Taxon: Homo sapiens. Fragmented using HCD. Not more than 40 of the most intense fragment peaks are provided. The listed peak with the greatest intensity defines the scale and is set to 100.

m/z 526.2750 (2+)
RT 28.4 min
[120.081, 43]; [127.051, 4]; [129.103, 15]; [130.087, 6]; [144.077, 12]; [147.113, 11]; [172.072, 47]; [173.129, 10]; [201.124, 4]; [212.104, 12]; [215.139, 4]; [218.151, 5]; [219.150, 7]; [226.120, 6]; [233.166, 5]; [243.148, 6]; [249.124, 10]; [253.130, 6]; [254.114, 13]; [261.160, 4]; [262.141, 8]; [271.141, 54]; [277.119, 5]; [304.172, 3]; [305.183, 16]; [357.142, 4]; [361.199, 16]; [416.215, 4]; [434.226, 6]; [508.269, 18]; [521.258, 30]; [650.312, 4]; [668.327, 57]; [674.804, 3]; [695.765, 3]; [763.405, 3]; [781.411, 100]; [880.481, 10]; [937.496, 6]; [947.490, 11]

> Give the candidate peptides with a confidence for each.
NGVLFSESAK (near certain)

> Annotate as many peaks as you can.
781.411 y7; 668.327 y6; 271.141 b3; 172.072 b2; 120.081 Imm-F; 521.258 y5; 305.183 y3; 129.103 y1-H2O; 254.114 b3-NH3; 144.077 a2; 147.113 y1; 880.481 y8; 130.087 y1-NH3; 253.130 b3-H2O; 243.148 a3; 937.496 y9; 434.226 y4; 218.151 y2; 233.166 int(LF-CO); 416.215 y4-H2O; 650.312 y6-H2O; 261.160 int(LF); 201.124 y2-NH3; 763.405 y7-H2O